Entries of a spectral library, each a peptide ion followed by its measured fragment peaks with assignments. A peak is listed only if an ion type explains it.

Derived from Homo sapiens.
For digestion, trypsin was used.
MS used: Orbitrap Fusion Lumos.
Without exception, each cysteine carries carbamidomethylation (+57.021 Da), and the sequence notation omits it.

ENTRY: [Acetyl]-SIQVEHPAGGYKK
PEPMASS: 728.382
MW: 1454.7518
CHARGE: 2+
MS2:
129.102 : 36 [y1-H2O]
130.086 : 9 [y1-NH3]
136.075 : 3 [imm. Y]
147.112 : 14 [y1]
200.139 : 4 [internal QV-CO]
225.123 : 45 [b2-H2O]
228.134 : 3 [internal QV]
242.150 : 30 [internal IQ]
243.134 : 15 [b2]
267.109 : 4 [internal EH]
275.208 : 11 [y2]
283.140 : 3 [internal PAGG]
292.166 : 4 [internal YK]
353.183 : 5 [b3-H2O]
357.177 : 6 [internal QVE]
366.177 : 4 [internal VEH]
371.193 : 45 [b3]
429.235 : 4 [y8^2]
446.204 : 9 [internal PAGGY]
470.262 : 29 [b4]
495.292 : 3 [y4]
543.291 : 6 [y10^2]
552.315 : 12 [y5]
574.299 : 17 [internal PAGGYK]
598.316 : 6 [y11-H2O^2]
598.811 : 12 [y11-NH3^2]
599.306 : 14 [b5]
607.321 : 8 [y11^2]
623.352 : 11 [y6]
663.863 : 7 [y12^2]
708.369 : 7 [a6]
719.875 : 9 [precursor-NH3^2]
720.404 : 100 [y7]
736.363 : 21 [b6]
857.463 : 36 [y8]
904.452 : 5 [b8]
961.475 : 4 [b9]
968.495 : 13 [y9-H2O]
986.506 : 48 [y9]
1018.495 : 8 [b10]
1085.573 : 46 [y10]
1153.563 : 8 [a11]
1181.560 : 15 [b11]
1195.620 : 4 [y11-H2O]
1196.608 : 15 [y11-NH3]
1213.630 : 13 [y11]
1309.652 : 9 [b12]
//
Confidence in the match: 0.99

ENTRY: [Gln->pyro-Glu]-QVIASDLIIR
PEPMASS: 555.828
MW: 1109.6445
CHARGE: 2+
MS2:
157.132 : 7 [internal IA-CO]
175.119 : 18 [y1]
183.112 : 7 [a2]
185.128 : 10 [internal IA]
288.204 : 15 [y2]
296.196 : 11 [a3]
324.191 : 53 [b3]
395.230 : 12 [b4]
401.287 : 21 [y3]
482.257 : 7 [b5]
514.369 : 25 [y4]
597.290 : 8 [b6]
629.396 : 35 [y5]
716.430 : 100 [y6]
769.463 : 16 [y7-H2O]
787.466 : 100 [y7]
//
Confidence in the match: 0.99